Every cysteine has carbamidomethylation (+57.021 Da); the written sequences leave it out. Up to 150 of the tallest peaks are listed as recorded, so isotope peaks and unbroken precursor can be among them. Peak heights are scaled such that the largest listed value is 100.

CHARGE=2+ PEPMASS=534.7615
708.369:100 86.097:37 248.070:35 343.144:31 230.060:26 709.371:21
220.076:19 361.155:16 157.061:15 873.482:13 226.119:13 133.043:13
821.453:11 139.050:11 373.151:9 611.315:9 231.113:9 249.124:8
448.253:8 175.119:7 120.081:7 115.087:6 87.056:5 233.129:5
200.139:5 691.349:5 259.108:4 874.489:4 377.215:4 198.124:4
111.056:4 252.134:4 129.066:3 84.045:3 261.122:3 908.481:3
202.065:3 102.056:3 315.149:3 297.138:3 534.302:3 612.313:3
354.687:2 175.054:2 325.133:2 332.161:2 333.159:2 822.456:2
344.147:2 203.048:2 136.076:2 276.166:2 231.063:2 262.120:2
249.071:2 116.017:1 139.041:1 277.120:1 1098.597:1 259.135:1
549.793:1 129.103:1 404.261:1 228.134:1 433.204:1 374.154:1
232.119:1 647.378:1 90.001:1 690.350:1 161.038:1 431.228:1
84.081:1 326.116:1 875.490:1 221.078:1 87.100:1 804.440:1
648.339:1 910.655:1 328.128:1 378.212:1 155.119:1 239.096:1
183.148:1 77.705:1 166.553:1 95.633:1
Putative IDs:
  CSLPYATTR (confidence 99%)
Mods: only the fixed ones; Error: +1.4 ppm; Explained intensity: 67%; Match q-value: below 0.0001; Species: Leishmania tarentolae
Peak identities: 175.119 y1; 276.166 y2; 377.215 y3; 448.253 y4; 611.315 y5; 708.369 y6; 354.687 y6++; 821.453 y7; 908.481 y8; 248.070 b2; 361.155 b3; 431.228 y4-NH3; 691.349 y6-NH3; 230.060 b2-H2O; 343.144 b3-H2O; 133.043 a1; 220.076 a2; 333.159 a3; 233.129 int(PY-CO); 261.122 int(PY); 332.161 int(PYA); 86.097 Imm-L/I; 136.076 Imm-Y; 87.100 Imm-L/I 13C; 221.078 a2 13C; 231.063 b2-H2O 13C; 249.071 b2 13C; 344.147 b3-H2O 13C; 612.313 y5 13C; 709.371 y6 13C; 822.456 y7 13C

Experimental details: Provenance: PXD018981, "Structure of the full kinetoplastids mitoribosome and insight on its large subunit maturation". Species listed for the study: Leishmania tarentolae and Trypanosoma cruzi cruzi. Cryo-EM study of mitoribosomes purified from the kinetoplastid parasites Leishmania tarentolae and Trypanosoma cruzi. Proteomics of the purified mitoribosome samples identifies their protein composition. The two species are analysed separately, without a treatment comparison. Digestion protease: trypsin. Mass spectrometer used: Q Exactive.